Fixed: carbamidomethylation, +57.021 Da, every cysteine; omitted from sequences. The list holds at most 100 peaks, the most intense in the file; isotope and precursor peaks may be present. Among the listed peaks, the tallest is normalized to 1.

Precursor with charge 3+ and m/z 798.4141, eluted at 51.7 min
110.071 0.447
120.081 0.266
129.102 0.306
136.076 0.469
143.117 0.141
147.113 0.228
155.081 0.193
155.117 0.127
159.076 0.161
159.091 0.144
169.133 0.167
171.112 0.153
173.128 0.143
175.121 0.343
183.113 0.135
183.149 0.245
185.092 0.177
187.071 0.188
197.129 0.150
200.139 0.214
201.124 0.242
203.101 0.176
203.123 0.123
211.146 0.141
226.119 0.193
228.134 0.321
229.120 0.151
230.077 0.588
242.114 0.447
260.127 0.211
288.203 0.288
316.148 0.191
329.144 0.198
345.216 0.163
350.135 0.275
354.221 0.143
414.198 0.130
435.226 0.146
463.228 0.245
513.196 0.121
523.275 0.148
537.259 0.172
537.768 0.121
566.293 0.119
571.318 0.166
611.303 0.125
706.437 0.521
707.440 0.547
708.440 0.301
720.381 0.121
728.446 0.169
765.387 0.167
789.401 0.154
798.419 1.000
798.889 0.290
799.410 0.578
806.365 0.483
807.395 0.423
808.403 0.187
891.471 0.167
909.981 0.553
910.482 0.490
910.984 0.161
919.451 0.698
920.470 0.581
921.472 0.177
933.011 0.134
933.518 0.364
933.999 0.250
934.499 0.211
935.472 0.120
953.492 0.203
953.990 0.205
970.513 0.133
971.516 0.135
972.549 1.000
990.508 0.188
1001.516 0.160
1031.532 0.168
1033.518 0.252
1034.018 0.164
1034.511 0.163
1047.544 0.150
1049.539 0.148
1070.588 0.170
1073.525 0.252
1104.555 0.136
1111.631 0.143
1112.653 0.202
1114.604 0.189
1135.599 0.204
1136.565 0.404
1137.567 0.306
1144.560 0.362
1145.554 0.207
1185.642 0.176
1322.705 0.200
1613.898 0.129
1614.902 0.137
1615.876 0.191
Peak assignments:
147.113  y1
720.381  y6
807.395  y7
1049.539  y9
1136.565  y10
197.129  b2
463.228  b4
806.365  b7
919.451  b8
1073.525  b10
537.259  b10 2+
1144.560  b11
129.102  y1-H2O
789.401  y7-H2O
1031.532  y9-H2O
169.133  a2
226.119  int(PGA)
316.148  int(LSD)
110.071  H immonium
808.403  y7 isotope
1137.567  y10 isotope
1145.554  b11 isotope
Potential peptides: {"(+26)-AVEHLDDLPGALSELSDLHAHK": "45%", "anything else": "55%"}
Precursor neutral mass: 2392.220 Da

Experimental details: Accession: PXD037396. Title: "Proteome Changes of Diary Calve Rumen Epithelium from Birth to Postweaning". Species of origin: Bos taurus. Sample conditions: strain: Holstein; material: rumen epithelium. Proteins were proteolysed with trypsin. The instrument in this experiment was Q Exactive HF; ions were fragmented by HCD.